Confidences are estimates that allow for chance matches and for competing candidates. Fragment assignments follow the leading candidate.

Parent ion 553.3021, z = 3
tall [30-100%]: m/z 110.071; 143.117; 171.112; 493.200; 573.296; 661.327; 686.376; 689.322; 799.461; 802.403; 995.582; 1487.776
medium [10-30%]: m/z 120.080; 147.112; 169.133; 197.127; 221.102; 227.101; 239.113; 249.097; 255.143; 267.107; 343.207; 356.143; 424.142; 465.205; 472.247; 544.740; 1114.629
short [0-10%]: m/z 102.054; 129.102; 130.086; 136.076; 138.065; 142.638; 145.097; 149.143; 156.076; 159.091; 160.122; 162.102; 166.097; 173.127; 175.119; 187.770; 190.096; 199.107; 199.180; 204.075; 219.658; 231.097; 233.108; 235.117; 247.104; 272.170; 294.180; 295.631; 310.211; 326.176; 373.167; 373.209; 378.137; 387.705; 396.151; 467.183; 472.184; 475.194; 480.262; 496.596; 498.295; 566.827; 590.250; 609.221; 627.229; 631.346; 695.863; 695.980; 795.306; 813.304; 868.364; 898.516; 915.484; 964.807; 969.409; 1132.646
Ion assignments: y1 +R 175.12; y2 +P 272.17; y3 +A 343.21; y4 +E 472.25; y5 +T 573.30; y6 +L 686.38; y7 +L 799.46; y9 +PV 995.58; y9^2 498.30; y10 +H 1132.65; y10^2 566.83; y11^2 +E 631.35; y12^2 +E 695.86; y13 +P 1487.78; y13^3 496.60; b2 +VA 171.11; y2-NH3 255.14; y3-NH3 326.18; y10-H2O 1114.63; a2 143.12; internal PV-CO 169.13; internal PV 197.13; internal PE-CO 199.11; internal PE 227.10; internal TE 231.10; internal HP 235.12; internal EH-CO 239.11; internal EH-H2O 249.10; internal EH 267.11; internal PVL 310.21; internal PEE 356.14; internal EEH-H2O 378.14; internal EEH 396.15; internal PEEH 493.20; internal PEEHP 590.25; internal PEEHPV 689.32; immonium E 102.05; immonium H 110.07
Assignment: VAPEEHPVLLTEAPR - 99%
Chemical formula: C74H120N20O23
Theoretical neutral mass: 1656.8835 Da
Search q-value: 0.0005
Order taken from the database: V1-A2, P7-V8

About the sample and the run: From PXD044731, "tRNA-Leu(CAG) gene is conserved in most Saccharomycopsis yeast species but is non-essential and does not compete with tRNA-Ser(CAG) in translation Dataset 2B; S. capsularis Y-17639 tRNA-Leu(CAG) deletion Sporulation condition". Organism of origin: Saccharomycopsis capsularis. Proteins were proteolysed with trypsin. These spectra were measured on Q Exactive. Fragment peaks have been charge-reduced to 1+ wherever their charge could be determined.